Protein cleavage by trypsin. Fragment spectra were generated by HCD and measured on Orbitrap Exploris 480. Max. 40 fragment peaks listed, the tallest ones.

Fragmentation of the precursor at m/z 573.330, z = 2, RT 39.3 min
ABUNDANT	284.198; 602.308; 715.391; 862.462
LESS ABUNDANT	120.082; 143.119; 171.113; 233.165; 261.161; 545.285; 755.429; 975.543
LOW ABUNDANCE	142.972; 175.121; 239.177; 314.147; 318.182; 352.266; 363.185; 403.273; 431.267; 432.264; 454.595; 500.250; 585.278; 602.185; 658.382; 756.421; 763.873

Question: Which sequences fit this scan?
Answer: GLIFIGPSWR
How sure: 99%
Runners-up: none in contention

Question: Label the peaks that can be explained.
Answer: 602.308 y5, 862.462 y7, 715.391 y6, 284.198 b3, 545.285 y4, 171.113 b2, 233.165 internal IF-CO, 120.082 imm(F), 261.161 internal IF, 143.119 a2, 975.543 y8, 431.267 b4, 403.273 a4, 585.278 y5-NH3, 175.121 y1, 318.182 internal FIG

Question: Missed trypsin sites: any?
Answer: There are none.

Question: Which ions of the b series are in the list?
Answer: b2, b3 and b4.